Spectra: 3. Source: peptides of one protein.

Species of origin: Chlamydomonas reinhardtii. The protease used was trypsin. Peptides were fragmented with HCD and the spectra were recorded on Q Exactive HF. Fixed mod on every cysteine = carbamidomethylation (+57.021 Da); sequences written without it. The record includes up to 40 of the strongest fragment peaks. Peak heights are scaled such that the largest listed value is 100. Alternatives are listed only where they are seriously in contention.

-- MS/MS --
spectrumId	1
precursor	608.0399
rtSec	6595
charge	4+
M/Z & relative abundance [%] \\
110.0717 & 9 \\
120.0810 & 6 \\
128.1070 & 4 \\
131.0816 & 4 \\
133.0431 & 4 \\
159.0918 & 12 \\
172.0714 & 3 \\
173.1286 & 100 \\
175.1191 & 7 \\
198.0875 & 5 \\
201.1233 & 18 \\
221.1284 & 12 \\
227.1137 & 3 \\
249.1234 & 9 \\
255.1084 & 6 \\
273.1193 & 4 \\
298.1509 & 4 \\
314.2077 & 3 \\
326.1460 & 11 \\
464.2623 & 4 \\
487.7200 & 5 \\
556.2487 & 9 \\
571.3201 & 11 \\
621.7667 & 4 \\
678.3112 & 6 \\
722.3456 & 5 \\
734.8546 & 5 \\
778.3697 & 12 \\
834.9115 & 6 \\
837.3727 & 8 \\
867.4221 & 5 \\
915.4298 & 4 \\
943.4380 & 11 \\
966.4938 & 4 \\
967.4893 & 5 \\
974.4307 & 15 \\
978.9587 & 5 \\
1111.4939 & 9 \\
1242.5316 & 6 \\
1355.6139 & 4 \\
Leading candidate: SLGGGTAGCLSILMHHDEEFAAR, 0.99
Fragment ions: 110.0717 = imm. H, 120.0810 = imm. F, 133.0431 = imm. C(cam), 172.0714 = internal GGG, 173.1286 = a2, 175.1191 = y1, 201.1233 = b2, 273.1193 = internal GGGT, 314.2077 = internal LSI, 464.2623 = y4, 487.7200 = y8++, 556.2487 = y9++, 621.7667 = y10++, 678.3112 = y11++, 722.3456 = y6, 734.8546 = y12++, 778.3697 = y13++, 834.9115 = y14++, 837.3727 = y7, 943.4380 = y16++, 974.4307 = y8, 978.9587 = y17++, 1111.4939 = y9, 1242.5316 = y10, 1355.6139 = y11

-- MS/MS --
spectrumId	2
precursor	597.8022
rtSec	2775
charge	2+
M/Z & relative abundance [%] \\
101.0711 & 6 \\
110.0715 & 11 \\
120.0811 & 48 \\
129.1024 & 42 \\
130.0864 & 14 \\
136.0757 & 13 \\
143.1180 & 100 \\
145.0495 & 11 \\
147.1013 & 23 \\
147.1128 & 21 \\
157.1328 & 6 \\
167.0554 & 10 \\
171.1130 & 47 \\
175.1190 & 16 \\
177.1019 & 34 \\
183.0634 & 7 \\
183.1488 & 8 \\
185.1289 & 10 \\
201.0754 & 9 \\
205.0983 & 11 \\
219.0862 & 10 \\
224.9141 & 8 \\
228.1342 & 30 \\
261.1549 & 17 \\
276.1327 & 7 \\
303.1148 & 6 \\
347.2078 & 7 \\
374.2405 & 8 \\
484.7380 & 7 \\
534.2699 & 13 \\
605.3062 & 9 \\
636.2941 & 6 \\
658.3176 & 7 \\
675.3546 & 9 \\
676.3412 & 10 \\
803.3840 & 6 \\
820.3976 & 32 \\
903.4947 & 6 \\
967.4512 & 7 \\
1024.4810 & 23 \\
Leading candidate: AVGFGSAACINK, 0.99
Fragment ions: 120.0811 = imm. F, 129.1024 = y1-H2O, 130.0864 = y1-NH3, 143.1180 = a2, 147.1128 = y1, 171.1130 = b2, 177.1019 = internal GF-CO, 205.0983 = internal GF, 228.1342 = b3, 261.1549 = y2, 374.2405 = y3, 534.2699 = y4, 605.3062 = y5, 676.3412 = y6, 820.3976 = y8, 1024.4810 = y10

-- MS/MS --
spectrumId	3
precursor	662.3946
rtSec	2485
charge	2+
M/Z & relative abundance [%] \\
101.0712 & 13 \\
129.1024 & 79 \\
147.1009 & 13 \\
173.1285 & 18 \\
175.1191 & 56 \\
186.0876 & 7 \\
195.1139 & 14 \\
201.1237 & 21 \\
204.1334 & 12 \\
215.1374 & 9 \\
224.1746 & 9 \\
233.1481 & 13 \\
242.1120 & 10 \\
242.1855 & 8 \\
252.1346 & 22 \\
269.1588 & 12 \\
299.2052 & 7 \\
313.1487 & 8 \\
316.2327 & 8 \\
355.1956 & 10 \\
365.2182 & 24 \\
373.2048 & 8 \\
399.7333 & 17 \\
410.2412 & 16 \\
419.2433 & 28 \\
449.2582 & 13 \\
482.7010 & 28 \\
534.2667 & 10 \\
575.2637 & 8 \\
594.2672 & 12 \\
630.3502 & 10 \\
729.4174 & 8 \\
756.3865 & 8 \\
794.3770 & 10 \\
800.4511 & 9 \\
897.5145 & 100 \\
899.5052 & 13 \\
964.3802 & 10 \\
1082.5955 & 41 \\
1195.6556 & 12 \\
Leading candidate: KLGQPAVAVVADR, 0.99
Fragment ions: 101.0712 = imm. Q, 175.1191 = y1, 186.0876 = internal GQ, 224.1746 = b2-H2O, 242.1855 = b2, 299.2052 = b3, 365.2182 = y7++, 410.2412 = b4-NH3, 449.2582 = y9++, 630.3502 = y6, 729.4174 = y7, 800.4511 = y8, 897.5145 = y9, 1082.5955 = y11, 1195.6556 = y12

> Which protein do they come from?
Fungal lipase-type domain-containing protein (CHLRE_09g390615v5, A0A2K3DE56).

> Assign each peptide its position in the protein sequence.
KLGQPAVAVVADR (177-189), SLGGGTAGCLSILMHHDEEFAAR (260-282), AVGFGSAACINK (302-313).

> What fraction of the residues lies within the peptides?
The covered part amounts to 48 of 483 residues (10%).